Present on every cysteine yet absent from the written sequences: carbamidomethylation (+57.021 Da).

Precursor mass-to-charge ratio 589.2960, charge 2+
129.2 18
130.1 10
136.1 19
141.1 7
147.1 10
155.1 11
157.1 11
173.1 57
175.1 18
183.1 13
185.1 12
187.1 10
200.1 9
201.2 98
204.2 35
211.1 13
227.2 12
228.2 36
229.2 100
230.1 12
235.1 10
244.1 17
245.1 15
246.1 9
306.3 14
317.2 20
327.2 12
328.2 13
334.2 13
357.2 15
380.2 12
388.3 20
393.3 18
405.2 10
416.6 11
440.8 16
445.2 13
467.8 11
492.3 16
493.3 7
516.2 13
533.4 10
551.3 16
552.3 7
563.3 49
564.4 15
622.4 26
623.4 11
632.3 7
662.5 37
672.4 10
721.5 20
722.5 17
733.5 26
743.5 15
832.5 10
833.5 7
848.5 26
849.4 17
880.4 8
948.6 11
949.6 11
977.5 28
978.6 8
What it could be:
  AEEDAVAVFAR (high, 99%)
Modified residues: none | Elemental formula: C51H80N14O18 | Calculated monoisotopic mass: 1176.5775 Da | Precursor error: -0.0 ppm | Share of listed intensity explained: 50% | Order not fixed by the main ion series: A1-E2, F9-A10
Peak assignments: 173.1 is a2 | 175.1 is y1 | 183.1 is b2-H2O | 201.2 is b2 | 228.2 is y2-H2O | 229.2 is y2-NH3 | 393.3 is y3 | 445.2 is b4 | 492.3 is y4 | 516.2 is b5 | 563.3 is y5 | 564.4 is y5 isotope | 662.5 is y6 | 733.5 is y7 | 848.5 is y8 | 849.4 is y8 isotope | 977.5 is y9 | 978.6 is y9 isotope

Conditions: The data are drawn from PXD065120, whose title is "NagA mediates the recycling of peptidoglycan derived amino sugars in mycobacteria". The sample comes from Mycolicibacterium smegmatis. Sample conditions: material: whole cells; medium: Middlebrook 7H9; time: mid-exponential phase (OD600 0.8); genotype: wild type. The digesting enzyme was trypsin. Instrument | Orbitrap Fusion. Fragment masses are of low resolution, good to about 0.5 m/z.